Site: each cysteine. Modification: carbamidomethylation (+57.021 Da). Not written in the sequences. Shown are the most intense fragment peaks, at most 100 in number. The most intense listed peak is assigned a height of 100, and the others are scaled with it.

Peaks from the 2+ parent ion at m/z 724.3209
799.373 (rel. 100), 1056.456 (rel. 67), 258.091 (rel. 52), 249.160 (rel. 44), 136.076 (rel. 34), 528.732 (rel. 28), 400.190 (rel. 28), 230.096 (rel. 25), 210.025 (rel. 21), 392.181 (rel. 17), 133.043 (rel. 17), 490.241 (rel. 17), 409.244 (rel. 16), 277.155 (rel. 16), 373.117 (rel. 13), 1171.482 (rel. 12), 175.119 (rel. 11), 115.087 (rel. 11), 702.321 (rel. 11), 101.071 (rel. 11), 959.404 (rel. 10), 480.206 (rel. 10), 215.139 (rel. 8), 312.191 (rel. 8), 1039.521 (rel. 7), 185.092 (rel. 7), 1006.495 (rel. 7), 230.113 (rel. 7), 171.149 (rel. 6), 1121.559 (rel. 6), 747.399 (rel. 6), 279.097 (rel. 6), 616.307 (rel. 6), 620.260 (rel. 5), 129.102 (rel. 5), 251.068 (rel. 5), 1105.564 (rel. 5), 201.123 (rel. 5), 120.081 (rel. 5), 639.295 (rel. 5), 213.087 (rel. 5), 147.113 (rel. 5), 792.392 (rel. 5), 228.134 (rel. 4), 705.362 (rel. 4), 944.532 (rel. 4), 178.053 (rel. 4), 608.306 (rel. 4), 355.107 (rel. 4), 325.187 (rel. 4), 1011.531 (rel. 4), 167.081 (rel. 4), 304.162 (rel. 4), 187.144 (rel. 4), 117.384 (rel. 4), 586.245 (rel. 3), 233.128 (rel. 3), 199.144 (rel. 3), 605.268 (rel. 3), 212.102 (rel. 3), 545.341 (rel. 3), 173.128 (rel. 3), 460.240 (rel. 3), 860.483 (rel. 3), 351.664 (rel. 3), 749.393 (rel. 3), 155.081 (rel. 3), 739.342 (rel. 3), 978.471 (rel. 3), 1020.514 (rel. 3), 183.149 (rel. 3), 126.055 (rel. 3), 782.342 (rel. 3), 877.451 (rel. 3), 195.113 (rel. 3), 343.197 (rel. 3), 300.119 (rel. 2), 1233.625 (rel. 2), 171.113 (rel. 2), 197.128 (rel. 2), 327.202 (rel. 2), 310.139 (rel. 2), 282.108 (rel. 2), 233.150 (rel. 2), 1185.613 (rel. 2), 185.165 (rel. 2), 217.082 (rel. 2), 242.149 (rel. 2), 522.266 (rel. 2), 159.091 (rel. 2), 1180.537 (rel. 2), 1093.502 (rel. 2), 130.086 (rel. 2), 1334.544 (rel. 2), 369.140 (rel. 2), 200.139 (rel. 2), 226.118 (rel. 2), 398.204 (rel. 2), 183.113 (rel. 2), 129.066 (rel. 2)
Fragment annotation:
mz,ion
175.12,y1+ +R
304.16,y2+ +E
490.24,y3+ +W
605.27,y4+ +D
702.32,y5+ +P
351.66,y5++
799.37,y6+ +P
400.19,y6++
959.40,y7+ +C
480.21,y7++
1056.46,y8+ +P
528.73,y8++
1171.48,y9+ +D
586.25,y9++
1334.54,y10+ +Y
277.16,b2+ +IY
392.18,b3+ +D
782.34,y6-NH3+
249.16,a2+
185.09,internal DP-CO
195.11,internal PP
213.09,internal DP
230.10,internal PC-CO
258.09,internal PC
279.10,internal YD
310.14,internal PPD
373.12,internal DPC
133.04,imm(C(cam))
136.08,imm(Y)
159.09,imm(W)
Putative peptide: IYDPCPPDWER
Confidence: 99%
Backbone bonds with an ion: 10 of 10; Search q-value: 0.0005; Organism: Porites lobata

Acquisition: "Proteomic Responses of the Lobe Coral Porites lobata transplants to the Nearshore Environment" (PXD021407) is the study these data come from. Derived from Porites lobata. Reciprocal transplant experiment with lobe coral colonies from a polluted nearshore site and a less polluted offshore site, testing whether the populations are locally adapted. Fragments of three colonies per population were back- or cross-transplanted for 30 days (4 origin-by-site treatments) and the coral host proteome was compared. Experimental condition: material: coral fragment; extract: host S9 post-mitochondrial protein fraction, tryptic digest. Protein digestion was performed with trypsin. The spectra come from Q Exactive, and fragmentation was by HCD.